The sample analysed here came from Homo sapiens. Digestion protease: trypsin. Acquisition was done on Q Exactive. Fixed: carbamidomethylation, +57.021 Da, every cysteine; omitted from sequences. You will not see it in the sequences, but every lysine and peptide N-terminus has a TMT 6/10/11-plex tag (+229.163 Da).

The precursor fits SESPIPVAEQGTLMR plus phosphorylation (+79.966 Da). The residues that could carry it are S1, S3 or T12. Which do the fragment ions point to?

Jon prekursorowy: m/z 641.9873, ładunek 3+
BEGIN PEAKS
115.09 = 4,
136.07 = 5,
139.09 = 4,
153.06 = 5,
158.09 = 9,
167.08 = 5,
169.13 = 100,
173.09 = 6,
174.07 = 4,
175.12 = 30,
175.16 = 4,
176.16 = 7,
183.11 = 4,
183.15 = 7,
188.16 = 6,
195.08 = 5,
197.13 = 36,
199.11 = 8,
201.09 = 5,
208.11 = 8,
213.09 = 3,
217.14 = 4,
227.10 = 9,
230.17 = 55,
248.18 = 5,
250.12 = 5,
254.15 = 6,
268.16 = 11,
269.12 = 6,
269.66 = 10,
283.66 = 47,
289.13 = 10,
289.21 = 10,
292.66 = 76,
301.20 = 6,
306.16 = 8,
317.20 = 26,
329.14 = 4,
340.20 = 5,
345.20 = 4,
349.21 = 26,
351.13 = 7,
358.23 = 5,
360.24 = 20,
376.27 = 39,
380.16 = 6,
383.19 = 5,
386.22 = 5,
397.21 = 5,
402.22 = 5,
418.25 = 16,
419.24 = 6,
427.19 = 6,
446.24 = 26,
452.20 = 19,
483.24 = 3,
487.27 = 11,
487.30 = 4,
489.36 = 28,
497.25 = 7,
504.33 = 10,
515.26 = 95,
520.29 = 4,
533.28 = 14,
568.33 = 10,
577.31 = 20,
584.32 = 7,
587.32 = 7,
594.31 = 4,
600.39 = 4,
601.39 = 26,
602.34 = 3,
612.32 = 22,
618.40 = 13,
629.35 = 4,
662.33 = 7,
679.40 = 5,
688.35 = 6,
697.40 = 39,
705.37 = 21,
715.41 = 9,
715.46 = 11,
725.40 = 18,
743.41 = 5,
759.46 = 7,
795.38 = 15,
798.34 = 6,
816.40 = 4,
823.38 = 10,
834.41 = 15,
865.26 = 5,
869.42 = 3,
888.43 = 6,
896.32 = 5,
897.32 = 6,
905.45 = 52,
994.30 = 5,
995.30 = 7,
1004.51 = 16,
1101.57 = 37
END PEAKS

site: S3 | peptide: SES[Phospho]PIPVAEQGTLMR. Supporting ion data: b1 at 317.20 and b2 at 446.24. Fit: S3, not S1. Supporting ion data: y6 at 705.37, y8 at 905.45 and y10 at 1101.57. Fit: S3, not T12.

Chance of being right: 0.99
Labelled peaks: 158.09 (y1-17); 175.12 (y1); 230.17 (whole tag); 268.16 (PVA internal); 289.13 (y2-17); 289.21 (a1); 306.16 (y2); 317.20 (b1); 329.14 (AEQ internal); 397.21 (PVAE internal); 402.22 (y3-17); 418.25 (a2); 419.24 (y3); 446.24 (b2); 515.26 (b3-98); 520.29 (y4); 577.31 (y5); 612.32 (b4-98); 688.35 (y6-17); 705.37 (y6); 725.40 (b5-98); 795.38 (a5); 816.40 (y7-18); 823.38 (b5); 834.41 (y7); 905.45 (y8); 1004.51 (y9); 1101.57 (y10)